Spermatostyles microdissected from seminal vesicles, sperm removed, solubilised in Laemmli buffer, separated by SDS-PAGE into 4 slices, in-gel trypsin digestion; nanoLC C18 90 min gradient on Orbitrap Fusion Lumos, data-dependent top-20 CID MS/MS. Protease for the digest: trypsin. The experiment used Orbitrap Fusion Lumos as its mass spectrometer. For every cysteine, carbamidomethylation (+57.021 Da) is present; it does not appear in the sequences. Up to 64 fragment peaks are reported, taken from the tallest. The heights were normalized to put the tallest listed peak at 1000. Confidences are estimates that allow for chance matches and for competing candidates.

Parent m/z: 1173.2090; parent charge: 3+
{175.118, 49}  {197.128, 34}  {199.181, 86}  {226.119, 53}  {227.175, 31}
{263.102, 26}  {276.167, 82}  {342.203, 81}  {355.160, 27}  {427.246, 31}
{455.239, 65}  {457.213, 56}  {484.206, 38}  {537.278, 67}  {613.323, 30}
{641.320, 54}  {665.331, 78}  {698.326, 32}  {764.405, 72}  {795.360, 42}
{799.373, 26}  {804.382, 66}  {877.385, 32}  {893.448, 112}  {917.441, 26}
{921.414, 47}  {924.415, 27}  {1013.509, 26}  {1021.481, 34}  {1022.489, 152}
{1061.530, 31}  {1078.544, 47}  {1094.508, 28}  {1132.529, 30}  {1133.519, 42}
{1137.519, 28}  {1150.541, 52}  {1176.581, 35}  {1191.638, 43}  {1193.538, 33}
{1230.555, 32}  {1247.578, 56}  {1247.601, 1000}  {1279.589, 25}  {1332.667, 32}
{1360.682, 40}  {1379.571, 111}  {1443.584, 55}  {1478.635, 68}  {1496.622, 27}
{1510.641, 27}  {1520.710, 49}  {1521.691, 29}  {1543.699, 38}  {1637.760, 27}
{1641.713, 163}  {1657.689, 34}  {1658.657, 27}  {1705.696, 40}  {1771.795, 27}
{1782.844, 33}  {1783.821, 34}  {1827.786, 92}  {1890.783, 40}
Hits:
* LIDFGPESPHAHTAFDFDCLPQEEVQAYQR 90%
Theoretical neutral mass: 3516.6045 Da; Error: +0.2 ppm; Explained intensity: 51%
Fragment assignments:
175.118: y1
199.181: a2
226.119: int PQ
227.175: b2
263.102: int DF
342.203: b3
355.160: int PQE
484.206: int PQEE
537.278: y4
665.331: y5
764.405: y6
893.448: y7
1022.489: y8
1132.529: y9-18
1133.519: y9-17
1150.541: y9
1247.601: y10
1360.682: y11
1520.710: y12